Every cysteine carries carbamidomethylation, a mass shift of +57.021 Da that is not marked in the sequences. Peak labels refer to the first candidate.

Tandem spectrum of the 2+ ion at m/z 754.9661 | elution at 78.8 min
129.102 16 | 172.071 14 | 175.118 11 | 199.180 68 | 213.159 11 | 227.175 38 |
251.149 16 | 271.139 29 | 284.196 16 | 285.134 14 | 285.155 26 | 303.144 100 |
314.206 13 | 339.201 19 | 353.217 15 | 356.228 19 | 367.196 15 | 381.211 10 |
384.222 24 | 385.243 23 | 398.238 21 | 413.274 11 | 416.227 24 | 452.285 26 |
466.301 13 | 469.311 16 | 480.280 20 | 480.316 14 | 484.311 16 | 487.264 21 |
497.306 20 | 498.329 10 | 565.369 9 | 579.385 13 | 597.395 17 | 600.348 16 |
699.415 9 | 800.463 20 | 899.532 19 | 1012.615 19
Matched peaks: 303.144 [y2 +HF] | 416.227 [y3 +I] | 487.264 [y4 +A] | 600.348 [y5 +L] | 699.415 [y6 +V] | 800.463 [y7 +T] | 899.532 [y8 +V] | 1012.615 [y9 +L] | 227.175 [b2 +LL] | 284.196 [b3 +G] | 398.238 [b4 +N] | 497.306 [b5 +V] | 285.134 [y2-H2O] | 381.211 [b4-NH3] | 480.280 [b5-NH3] | 199.180 [a2] | 469.311 [a5] | 172.071 [GN internal] | 213.159 [VL internal] | 251.149 [IH internal] | 271.139 [GNV internal] | 285.155 [LGN internal] | 314.206 [LVT internal] | 384.222 [LGNV internal] | 385.243 [TVLA internal] | 413.274 [VLVT internal]
Possible sequences: {"LLGNVLVTVLAIHF": "99%"}
Chemical formula: C73H121N17O17; Error: +3.3 ppm; Precursor neutral mass: 1507.918 Da; Residues the ladder does not order: H13-F14

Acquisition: The sample analysed here came from Homo sapiens. Sample details: clinical group: histologically normal; time: fetal; material: heart; extract: basic reversed-phase peptide fractionation; method: basic reversed-phase fractionation, LTQ Orbitrap Elite; fraction: 03. The fragmentation method was HCD.